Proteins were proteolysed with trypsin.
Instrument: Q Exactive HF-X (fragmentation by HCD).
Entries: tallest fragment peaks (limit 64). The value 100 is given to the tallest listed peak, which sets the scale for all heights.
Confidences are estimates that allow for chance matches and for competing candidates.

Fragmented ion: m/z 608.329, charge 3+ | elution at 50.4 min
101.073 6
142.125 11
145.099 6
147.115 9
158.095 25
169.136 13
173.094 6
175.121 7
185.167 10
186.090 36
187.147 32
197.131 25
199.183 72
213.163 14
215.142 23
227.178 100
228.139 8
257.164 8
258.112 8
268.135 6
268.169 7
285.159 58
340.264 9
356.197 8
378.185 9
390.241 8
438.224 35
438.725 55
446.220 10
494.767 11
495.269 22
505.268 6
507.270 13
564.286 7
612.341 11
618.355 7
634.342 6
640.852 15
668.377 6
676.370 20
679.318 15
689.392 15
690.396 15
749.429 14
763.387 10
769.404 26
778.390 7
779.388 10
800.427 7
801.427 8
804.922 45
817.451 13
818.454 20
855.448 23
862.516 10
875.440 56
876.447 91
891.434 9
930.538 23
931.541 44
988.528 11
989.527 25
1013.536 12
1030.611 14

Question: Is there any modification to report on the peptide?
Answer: Negative.

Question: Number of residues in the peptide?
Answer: Residue count: 17.

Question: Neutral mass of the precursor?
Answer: 1821.965 Da, i.e. (m/z − 1.00728) × 3.

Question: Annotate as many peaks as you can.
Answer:
y1	175.121
y5	634.342
y6	763.387
y8	1013.536
y8(2+)	507.270
y10(2+)	612.341
y11(2+)	640.852
y12(2+)	676.370
y14(2+)	769.404
y15(2+)	804.922
y16(2+)	855.448
b2	215.142
y1-17	158.095
b2-18	197.131
b3-18	268.169
a2	187.147
internal AGE	258.112

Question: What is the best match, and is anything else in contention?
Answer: ITAGEAGPLHLEMNLTR, probability 99%